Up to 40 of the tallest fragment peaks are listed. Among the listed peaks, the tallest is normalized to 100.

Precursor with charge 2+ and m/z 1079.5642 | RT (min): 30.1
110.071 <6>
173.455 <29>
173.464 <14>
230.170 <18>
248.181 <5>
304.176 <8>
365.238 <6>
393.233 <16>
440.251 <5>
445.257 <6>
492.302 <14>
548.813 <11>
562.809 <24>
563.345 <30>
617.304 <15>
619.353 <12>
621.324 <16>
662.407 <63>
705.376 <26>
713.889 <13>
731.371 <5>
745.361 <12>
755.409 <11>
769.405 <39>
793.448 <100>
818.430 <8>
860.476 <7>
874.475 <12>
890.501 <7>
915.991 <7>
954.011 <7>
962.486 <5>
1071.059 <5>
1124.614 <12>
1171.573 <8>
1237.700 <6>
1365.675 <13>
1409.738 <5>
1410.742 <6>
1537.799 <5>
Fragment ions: 110.07 (imm. H), 230.17 (cleaved tag), 365.24 (a1), 393.23 (b1), 440.25 (int(QPLT)), 445.26 (int(PPHI)), 492.30 (b2), 563.35 (b3), 617.30 (int(PPHIGD)), 619.35 (b9 2+), 621.32 (y6), 662.41 (b4), 705.38 (b11 2+), 731.37 (y7-H2O), 769.41 (b12 2+), 793.45 (b5), 874.48 (b14 2+), 890.50 (b6), 915.99 (b15-H2O 2+), 1071.06 (prec-NH3 2+), 1124.61 (b8), 1171.57 (y11), 1237.70 (b9), 1365.68 (y13), 1409.74 (b11), 1410.74 (b11 isotope), 1537.80 (b12)
Candidate sequences:
  [+229.1629]-YVAVMPPHIGDQPLTGAY | very strong
Elemental formula: C97[13C]4H153N22[15N]O27S
Calculated mass: 2157.1132 Da
Mass error: +0.3 ppm
Explained intensity: 75%
Bonds covered: 12 of 17
Taxon: Homo sapiens

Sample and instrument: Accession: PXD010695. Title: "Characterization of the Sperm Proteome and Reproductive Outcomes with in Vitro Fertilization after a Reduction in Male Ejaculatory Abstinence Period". The specimen is from Homo sapiens. Sample details: material: sperm from semen; clinical group: normal. The digest was prepared with trypsin. The fragmentation method was HCD, and the measurements were made on Orbitrap Fusion.